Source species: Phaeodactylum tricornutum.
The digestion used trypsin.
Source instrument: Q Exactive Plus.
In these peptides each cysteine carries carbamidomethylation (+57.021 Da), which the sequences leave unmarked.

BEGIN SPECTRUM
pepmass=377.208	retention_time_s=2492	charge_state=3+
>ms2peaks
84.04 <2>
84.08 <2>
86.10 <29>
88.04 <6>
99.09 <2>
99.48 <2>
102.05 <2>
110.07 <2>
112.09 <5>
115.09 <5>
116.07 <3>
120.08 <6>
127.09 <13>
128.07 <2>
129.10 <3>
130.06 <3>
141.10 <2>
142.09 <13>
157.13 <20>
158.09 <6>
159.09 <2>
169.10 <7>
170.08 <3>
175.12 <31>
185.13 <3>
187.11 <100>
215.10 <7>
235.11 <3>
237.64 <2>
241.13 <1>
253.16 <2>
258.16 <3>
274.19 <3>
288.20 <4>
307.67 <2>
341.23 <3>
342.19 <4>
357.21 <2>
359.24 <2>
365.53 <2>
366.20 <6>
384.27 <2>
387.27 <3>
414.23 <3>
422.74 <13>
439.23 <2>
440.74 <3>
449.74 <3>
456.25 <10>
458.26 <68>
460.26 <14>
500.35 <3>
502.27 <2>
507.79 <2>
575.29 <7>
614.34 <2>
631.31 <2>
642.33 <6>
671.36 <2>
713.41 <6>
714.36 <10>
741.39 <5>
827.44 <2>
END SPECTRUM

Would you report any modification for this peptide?
Nope.

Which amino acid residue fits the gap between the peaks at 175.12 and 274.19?
Delta = 99.07; match: valine (V) (residue mass 99.07).

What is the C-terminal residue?
Arginine (R).

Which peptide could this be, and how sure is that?
DVAIRDWVR (confidence 0.99)

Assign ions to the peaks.
86.10 immonium L/I, 88.04 a1, 112.09 immonium R-NH3, 157.13 int AI-CO, 158.09 y1-NH3, 159.09 immonium W, 175.12 y1, 185.13 int AI, 187.11 a2, 215.10 b2, 274.19 y2, 341.23 int AIR, 366.20 y5^2, 414.23 y6-NH3^2, 422.74 y6^2, 449.74 y7-NH3^2, 456.25 int AIRD, 458.26 y7^2, 460.26 y3, 507.79 y8^2, 575.29 y4, 714.36 y5-NH3, 827.44 y6-NH3

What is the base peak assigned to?
The ion a2 accounts for m/z 187.11: the first 2 residues (DV), charge 1+, minus CO.